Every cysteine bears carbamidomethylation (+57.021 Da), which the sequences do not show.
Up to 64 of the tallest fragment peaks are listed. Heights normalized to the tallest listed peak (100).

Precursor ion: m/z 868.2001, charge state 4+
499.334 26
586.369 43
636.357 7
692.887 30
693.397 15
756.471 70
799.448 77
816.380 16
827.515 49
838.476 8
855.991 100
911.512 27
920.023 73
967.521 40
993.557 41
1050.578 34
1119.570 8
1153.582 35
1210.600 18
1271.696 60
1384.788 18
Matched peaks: [(499.334, "y4+"), (586.369, "y5+ +S"), (756.471, "y7+ +GL"), (827.515, "y8+ +A"), (1271.696, "y12+"), (636.357, "y12++"), (1384.788, "y13+ +I"), (692.887, "y13++"), (799.448, "y15++ +NV"), (855.991, "y16++ +L"), (920.023, "y17++ +Q"), (993.557, "y18++ +F"), (1050.578, "y19++ +N"), (1119.570, "y31+++"), (838.476, "b8+"), (967.521, "b9+ +E"), (1153.582, "b11+ +GE"), (1210.600, "b12+ +G"), (816.380, "b15++ +CNF"), (911.512, "y17-NH3++")]
Candidates:
1) LPGSRVEVEGEGCNFQLNVISDELAGLSPVKR	almost certain
Modifications: only the fixed ones; Monoisotopic mass: 3468.7671 Da; Precursor error: +1.2 ppm; Matched intensity: 98%; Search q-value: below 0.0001; Protein match: BolA family protein (ttg2F, Q88P89); Stretches of unproven order: P2-V8, G10-E11, N18-V19, S21-L24, G26-L27, P29-R32

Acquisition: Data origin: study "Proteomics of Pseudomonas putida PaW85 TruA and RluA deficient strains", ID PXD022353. The sample derives from Pseudomonas putida KT2440. The sample: strain: PaW85 (KT2440 isogenic); material: whole cells; genotype: wild type; medium: M9 glucose + casamino acids; time: mid-log phase. The digesting enzyme was trypsin. Acquired on LTQ Orbitrap XL.